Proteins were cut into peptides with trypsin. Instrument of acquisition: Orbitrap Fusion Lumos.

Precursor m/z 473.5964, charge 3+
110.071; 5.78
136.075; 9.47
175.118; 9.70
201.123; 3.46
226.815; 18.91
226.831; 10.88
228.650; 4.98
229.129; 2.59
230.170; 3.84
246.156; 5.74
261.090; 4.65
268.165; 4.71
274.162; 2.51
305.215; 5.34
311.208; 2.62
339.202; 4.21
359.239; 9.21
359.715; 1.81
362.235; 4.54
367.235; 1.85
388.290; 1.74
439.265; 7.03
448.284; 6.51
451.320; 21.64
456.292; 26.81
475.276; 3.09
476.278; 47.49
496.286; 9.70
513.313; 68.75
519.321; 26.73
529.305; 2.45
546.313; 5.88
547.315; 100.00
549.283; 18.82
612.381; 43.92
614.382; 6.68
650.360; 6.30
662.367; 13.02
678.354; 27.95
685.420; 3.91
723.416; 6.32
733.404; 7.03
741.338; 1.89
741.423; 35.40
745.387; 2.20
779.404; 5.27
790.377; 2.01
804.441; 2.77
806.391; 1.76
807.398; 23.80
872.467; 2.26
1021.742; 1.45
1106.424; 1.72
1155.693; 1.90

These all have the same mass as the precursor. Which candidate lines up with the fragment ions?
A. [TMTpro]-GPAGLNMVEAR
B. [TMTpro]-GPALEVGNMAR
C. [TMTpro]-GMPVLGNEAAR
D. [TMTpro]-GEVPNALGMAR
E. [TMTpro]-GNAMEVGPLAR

Result: E, [TMTpro]-GNAMEVGPLAR.

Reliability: confident, 99%
Interpreted peaks:
b3 547.32
y5 513.31
b2 476.28
y6 612.38
y7 741.42
b4 678.35
y4 456.29
a3 519.32
b5 807.40
y1 175.12
y5-17 496.29
y3 359.24
y4-17 439.27
a2 448.28
y7-18 723.42
a4 650.36
y2 246.16
tag ion 305.22
a5 779.40
y4(2+) 228.65
int(GPL) 268.17
int(ME) 261.09
b1 362.24
int(GPLA) 339.20
y2-17 229.13
b3-18 529.31
y8 872.47
b5-17 790.38
int(VGPL) 367.24